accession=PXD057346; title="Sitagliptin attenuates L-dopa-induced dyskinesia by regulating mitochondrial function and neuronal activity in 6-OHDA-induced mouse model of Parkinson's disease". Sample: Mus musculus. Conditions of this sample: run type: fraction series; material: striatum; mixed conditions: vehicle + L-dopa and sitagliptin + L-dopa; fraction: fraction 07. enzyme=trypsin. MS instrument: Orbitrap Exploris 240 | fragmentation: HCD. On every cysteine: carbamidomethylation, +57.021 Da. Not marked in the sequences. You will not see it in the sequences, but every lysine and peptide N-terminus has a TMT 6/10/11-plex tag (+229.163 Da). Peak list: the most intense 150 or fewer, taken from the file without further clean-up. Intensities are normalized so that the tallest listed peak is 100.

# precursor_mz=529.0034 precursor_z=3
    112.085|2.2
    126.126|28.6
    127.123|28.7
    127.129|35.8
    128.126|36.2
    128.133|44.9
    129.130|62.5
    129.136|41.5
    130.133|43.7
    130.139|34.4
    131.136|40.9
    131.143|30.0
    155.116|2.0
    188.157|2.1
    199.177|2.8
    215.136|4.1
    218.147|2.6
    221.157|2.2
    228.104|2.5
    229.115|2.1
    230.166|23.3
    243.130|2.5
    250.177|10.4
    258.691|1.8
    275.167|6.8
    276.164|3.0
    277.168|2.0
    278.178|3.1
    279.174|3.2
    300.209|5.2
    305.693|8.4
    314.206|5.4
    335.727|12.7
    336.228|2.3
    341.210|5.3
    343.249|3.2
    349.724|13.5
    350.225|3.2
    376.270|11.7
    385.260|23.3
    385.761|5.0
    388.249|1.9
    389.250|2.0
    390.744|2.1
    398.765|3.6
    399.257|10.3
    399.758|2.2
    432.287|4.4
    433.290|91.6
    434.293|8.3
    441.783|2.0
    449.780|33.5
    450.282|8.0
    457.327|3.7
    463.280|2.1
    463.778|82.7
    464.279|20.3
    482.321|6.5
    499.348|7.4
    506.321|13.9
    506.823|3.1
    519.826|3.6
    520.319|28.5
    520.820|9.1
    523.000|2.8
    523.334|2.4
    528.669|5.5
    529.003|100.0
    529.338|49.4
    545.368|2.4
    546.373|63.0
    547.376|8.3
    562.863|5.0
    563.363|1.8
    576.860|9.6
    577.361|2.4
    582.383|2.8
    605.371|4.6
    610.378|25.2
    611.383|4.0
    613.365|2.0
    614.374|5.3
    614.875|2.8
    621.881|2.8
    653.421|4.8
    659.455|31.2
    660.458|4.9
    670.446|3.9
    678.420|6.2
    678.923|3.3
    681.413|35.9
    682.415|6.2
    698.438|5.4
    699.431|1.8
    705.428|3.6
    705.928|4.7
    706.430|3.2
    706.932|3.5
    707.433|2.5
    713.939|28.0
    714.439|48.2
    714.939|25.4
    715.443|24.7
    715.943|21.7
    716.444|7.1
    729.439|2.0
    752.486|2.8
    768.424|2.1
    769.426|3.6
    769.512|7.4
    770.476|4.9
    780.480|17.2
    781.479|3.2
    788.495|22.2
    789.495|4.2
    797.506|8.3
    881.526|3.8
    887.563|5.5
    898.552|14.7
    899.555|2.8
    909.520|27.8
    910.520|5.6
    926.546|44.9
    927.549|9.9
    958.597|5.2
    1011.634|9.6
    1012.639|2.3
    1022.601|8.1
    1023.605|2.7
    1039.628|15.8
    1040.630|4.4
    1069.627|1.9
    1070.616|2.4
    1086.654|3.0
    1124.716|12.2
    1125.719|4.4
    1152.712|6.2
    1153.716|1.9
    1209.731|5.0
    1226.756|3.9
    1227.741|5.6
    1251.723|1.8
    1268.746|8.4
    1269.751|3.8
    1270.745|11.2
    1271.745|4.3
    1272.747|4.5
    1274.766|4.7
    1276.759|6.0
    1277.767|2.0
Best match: LRQAVELLGK (0.99)
Mods: only the fixed ones
Molecular formula: C66[13C]8H131N17[15N]2O18
Theoretical neutral mass: 1584.0129 Da
Precursor mass error: -15.4 ppm
Explained intensity: 76%
Bond coverage: 9 of 9
Source protein: Gamma-soluble NSF attachment protein (Napg, Q9CWZ7)
Position in protein: 150-159
Species: Mus musculus
Order taken from the database: none
Ions assigned:
y(1) +K: 376.270
y(2) +G: 433.290
y(3) +L: 546.373
y(4) +L: 659.455
y(5) +E: 788.495
y(6) +V: 887.563
y(7) +A: 958.597
y(8) +Q: 1086.654
y(9)++ +R: 621.881
b(1) +L: 343.249
b(2) +R: 499.348
b(2)++: 250.177
b(3)++ +Q: 314.206
b(4) +A: 698.438
b(4)++: 349.724
b(5) +V: 797.506
b(5)++: 399.257
b(6) +E: 926.546
b(6)++: 463.778
b(7) +L: 1039.628
b(7)++: 520.319
b(8) +L: 1152.712
b(8)++: 576.860
b(9) +G: 1209.731
b(9)++: 605.371
y(8)-NH3: 1069.627
y(9)-NH3++: 613.365
b(2)-NH3: 482.321
b(3)-NH3: 610.378
b(3)-NH3++: 305.693
b(4)-NH3: 681.413
b(4)-NH3++: 341.210
b(5)-NH3: 780.480
b(5)-NH3++: 390.744
b(6)-NH3: 909.520
b(7)-NH3: 1022.601
a(4): 670.446
a(5): 769.512
a(6): 898.552
a(7): 1011.634
a(8): 1124.716
parent-H2O+++: 523.000
parent+++: 529.003
internal-EL-CO: 215.136
internal-VE: 229.115
internal-EL: 243.130
immonium R-NH3: 112.085
cleaved tag: 230.166
tag reporter: 126.126
tag reporter: 127.123
tag reporter: 127.129
tag reporter: 128.126
tag reporter: 128.133
tag reporter: 129.130
tag reporter: 129.136
tag reporter: 130.133
tag reporter: 130.139
tag reporter: 131.136
tag reporter: 131.143
b(4)++ isotope: 350.225
b(5)++ isotope: 399.758
y(2) isotope: 434.293
b(6)++ isotope: 464.279
b(7)++ isotope: 520.820
parent-H2O+++ isotope: 523.334
parent+++ isotope: 529.338
y(3) isotope: 547.376
b(8)++ isotope: 577.361
b(3)-NH3 isotope: 611.383
y(4) isotope: 660.458
b(4)-NH3 isotope: 682.415
b(5)-NH3 isotope: 781.479
y(5) isotope: 789.495
a(6) isotope: 899.555
b(6)-NH3 isotope: 910.520
b(6) isotope: 927.549
a(7) isotope: 1012.639
b(7)-NH3 isotope: 1023.605
b(7) isotope: 1040.630
a(8) isotope: 1125.719
b(8) isotope: 1153.716